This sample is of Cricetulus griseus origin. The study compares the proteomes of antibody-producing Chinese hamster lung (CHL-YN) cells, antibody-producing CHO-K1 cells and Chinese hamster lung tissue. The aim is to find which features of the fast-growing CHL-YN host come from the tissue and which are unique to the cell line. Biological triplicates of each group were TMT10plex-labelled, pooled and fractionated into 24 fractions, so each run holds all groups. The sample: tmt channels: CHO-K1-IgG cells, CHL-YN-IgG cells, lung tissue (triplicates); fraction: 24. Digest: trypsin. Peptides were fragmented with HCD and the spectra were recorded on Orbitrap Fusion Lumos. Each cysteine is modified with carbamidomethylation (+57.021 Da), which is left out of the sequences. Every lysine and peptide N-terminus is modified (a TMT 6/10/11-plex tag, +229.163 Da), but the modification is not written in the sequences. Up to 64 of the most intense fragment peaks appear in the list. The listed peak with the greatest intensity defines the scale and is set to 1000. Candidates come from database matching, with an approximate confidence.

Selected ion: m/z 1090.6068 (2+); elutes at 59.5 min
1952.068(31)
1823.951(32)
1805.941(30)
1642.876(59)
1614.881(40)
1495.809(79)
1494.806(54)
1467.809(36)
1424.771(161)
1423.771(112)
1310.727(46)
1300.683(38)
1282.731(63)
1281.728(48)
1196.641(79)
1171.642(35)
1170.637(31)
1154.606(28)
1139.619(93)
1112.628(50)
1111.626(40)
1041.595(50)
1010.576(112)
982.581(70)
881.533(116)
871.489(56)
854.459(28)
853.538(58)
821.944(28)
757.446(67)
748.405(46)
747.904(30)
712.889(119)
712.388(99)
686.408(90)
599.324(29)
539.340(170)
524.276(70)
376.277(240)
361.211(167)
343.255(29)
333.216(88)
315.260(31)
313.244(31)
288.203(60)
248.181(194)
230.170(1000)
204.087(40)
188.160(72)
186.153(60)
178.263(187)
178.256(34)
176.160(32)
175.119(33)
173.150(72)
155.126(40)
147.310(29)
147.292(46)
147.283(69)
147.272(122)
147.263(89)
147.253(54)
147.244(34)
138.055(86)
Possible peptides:
* MYKEEGLNAFYK	99%
PTMs: only the fixed ones; Chemical formula: C93[13C]12H161N18[15N]3O26S; Error: +1.6 ppm; Matched intensity: 64%; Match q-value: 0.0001; Stretches of unproven order: none
Assignments:
- 230.17: whole tag
- 333.22: a1
- 361.21: b1
- 376.28: y1
- 524.28: b2
- 539.34: y2
- 686.41: y3
- 712.39: b8 2+
- 712.89: b8 2+ M+1
- 747.90: b9 2+
- 748.41: b9 2+ M+1
- 757.45: y4
- 853.54: a3
- 854.46: y5-NH3
- 871.49: y5
- 881.53: b3
- 982.58: a4
- 1010.58: b4
- 1041.60: y7
- 1111.63: a5
- 1112.63: a5 M+1
- 1139.62: b5
- 1170.64: y8
- 1171.64: y8 M+1
- 1196.64: b6
- 1423.77: b8
- 1424.77: b8 M+1
- 1494.81: b9
- 1495.81: b9 M+1